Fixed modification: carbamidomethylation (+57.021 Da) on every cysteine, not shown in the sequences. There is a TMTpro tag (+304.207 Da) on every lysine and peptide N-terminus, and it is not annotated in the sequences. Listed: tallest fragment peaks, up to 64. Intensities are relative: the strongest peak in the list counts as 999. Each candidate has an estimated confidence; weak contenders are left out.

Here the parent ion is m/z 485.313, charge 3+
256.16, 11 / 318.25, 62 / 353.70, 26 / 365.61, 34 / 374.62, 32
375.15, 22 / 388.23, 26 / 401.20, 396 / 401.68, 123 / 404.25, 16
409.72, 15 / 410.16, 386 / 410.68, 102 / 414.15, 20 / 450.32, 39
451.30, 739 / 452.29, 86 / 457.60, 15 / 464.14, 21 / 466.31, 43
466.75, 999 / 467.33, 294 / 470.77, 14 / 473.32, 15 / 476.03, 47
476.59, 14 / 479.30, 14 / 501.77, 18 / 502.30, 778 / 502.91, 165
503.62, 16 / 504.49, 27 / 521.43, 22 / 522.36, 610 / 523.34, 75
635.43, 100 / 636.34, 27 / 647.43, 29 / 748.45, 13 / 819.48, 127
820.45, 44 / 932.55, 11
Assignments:
mz,ion
451.30,y1+ +K
522.36,y2+ +A
635.43,y3+ +L
318.25,y3++
353.70,y4++ +A
647.43,b3+ +TQL
748.45,b4+ +T
374.62,b4++
819.48,b5+ +A
410.16,b5++
932.55,b6+ +L
466.75,b6++
502.30,b7++ +A
401.20,b5-H2O++
452.29,y1+ iso1
523.34,y2+ iso1
636.34,y3+ iso1
820.45,b5+ iso1
Putative peptide: TQLTALAK, probability 99%
Elemental formula: C53[13C]14H118N12[15N]4O18
Cleavages seen: 5 of 7
Source protein: Phosphoenolpyruvate-protein phosphotransferase (KY5_1120, A0A291Q3P3)
Protein positions: 365-372
Species: Streptomyces formicae
Observed mass: 1452.917 Da
Residues the ladder does not order: T1-L3

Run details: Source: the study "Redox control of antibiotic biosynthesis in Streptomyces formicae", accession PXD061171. The sample analysed here came from Streptomyces formicae. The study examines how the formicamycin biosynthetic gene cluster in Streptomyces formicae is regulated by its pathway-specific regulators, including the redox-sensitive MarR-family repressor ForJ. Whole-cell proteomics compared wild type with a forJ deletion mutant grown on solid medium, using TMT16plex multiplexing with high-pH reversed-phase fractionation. Experimental condition: material: whole-cell biomass; medium: SFM agar; time: 5 days growth. The peptides result from digestion with trypsin. Tandem mass spectra were obtained on Orbitrap Eclipse by means of CID fragmentation. The fragment scans are low resolution (about ±0.5 m/z).